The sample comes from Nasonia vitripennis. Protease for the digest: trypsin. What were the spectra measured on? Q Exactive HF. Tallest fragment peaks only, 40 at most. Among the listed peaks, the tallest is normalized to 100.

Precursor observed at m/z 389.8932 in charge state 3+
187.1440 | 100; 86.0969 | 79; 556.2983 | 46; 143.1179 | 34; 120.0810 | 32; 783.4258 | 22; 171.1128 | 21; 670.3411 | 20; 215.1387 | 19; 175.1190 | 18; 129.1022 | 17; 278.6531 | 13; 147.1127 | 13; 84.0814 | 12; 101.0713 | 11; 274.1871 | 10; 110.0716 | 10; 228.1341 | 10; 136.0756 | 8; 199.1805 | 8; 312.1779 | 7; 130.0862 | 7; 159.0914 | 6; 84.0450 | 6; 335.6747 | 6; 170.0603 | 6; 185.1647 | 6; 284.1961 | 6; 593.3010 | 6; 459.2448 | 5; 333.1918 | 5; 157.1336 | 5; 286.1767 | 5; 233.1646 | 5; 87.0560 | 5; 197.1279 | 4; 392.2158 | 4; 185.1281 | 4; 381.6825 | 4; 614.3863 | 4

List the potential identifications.
TLAVLNPFHR (secure, 99%)

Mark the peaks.
* 86.0969 = imm(L/I)
* 87.0560 = imm(N)
* 110.0716 = imm(H)
* 120.0810 = imm(F)
* 143.1179 = internal AV-CO
* 157.1336 = internal LA-CO
* 171.1128 = internal AV
* 175.1190 = y1+
* 185.1281 = internal LA
* 187.1440 = a2+
* 197.1279 = b2-H2O+
* 215.1387 = b2+
* 228.1341 = internal LN
* 278.6531 = y4++
* 284.1961 = internal LAV
* 286.1767 = b3+
* 312.1779 = y2+
* 335.6747 = y5++
* 392.2158 = y6++
* 459.2448 = y3+
* 556.2983 = y4+
* 670.3411 = y5+
* 783.4258 = y6+